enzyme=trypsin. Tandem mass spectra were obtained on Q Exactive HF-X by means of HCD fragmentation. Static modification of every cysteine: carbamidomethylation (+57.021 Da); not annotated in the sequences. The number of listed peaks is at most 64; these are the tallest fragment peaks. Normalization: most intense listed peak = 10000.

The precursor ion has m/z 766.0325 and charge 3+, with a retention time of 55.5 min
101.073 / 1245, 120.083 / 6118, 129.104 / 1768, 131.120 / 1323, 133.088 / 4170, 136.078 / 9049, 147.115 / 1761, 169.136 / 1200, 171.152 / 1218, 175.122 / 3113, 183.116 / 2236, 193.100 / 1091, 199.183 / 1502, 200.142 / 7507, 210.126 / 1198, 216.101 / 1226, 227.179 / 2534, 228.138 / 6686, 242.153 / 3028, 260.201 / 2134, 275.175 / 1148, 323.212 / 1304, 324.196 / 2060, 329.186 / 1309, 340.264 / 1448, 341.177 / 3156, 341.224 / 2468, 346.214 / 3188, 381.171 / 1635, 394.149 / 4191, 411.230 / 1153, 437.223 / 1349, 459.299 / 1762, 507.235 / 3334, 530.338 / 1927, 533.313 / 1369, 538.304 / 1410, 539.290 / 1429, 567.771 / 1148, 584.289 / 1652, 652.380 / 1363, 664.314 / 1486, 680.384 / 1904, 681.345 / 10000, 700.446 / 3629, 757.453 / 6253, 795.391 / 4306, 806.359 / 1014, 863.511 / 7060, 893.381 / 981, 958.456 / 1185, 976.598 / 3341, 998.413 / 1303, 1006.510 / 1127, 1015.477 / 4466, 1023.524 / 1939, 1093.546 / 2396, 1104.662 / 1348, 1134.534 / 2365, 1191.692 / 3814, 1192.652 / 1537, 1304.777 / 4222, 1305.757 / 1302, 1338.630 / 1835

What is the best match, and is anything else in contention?
LQVTHYYNDFGYNPFFDR
Certainty: 99%
Also possible: nothing close

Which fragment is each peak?
681.345 -> y5 | 136.078 -> Y immonium | 120.083 -> F immonium | 1015.477 -> y8 | 795.391 -> y6 | 507.235 -> internal-PFFD | 341.177 -> y5++ | 175.122 -> y1 | 242.153 -> b2 | 341.224 -> b3 | 1134.534 -> b9 | 324.196 -> b3-NH3 | 1338.630 -> b11 | 584.289 -> y4 | 664.314 -> y5-NH3 | 437.223 -> y3 | 329.186 -> internal-QVT | 323.212 -> b3-H2O | 101.073 -> Q immonium | 958.456 -> y7 | 567.771 -> b9++
Apparently also in the isolation window: QVLSQIYGLAIAQK/2 at m/z 766.46, with 147.115 -> y1 | 228.138 -> b2 | 275.175 -> y2 | 346.214 -> y3 | 459.299 -> y4 | 530.338 -> y5 | 700.446 -> y7 | 863.511 -> y8 | 976.598 -> y9 | 1104.662 -> y10 | 1191.692 -> y11 | 1304.777 -> y12